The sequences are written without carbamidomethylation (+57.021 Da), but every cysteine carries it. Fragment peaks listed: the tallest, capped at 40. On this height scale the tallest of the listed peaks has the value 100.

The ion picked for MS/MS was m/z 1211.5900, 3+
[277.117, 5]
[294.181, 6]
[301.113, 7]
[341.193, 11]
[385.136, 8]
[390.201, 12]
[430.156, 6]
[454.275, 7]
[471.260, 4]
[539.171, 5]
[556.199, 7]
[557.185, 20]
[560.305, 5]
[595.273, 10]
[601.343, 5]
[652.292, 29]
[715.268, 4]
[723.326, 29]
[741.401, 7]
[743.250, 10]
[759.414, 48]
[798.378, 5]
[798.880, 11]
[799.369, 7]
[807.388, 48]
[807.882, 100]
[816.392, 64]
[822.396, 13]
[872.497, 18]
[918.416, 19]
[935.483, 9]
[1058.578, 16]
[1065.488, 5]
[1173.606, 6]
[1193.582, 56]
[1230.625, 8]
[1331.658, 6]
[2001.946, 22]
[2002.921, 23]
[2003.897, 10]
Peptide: YGYFLISACKDGKPMLRQ[+0.9840]GDTGDWIGTFLGHK
How sure: medium, 70%
Alternative assignments: YGYFLISACKDGKPMLRQGDTGDWIGTFLGHK picked at isotope +1 - very low, 20%
Either deamidation, or the instrument picked a heavier isotope.
Protein match: Serine-threonine kinase receptor-associated protein (STRAP, Q9Y3F4) | Species: Homo sapiens
Assigned peaks for the leading candidate:
y15-H2O++: 807.88
y7: 759.41
y8: 872.50
y9: 1058.58
y3: 341.19
y11: 1230.63
y7-H2O: 741.40
y4: 454.28
y10: 1173.61
y5: 601.34

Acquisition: Sample: Homo sapiens. For these spectra the fragmentation method was HCD.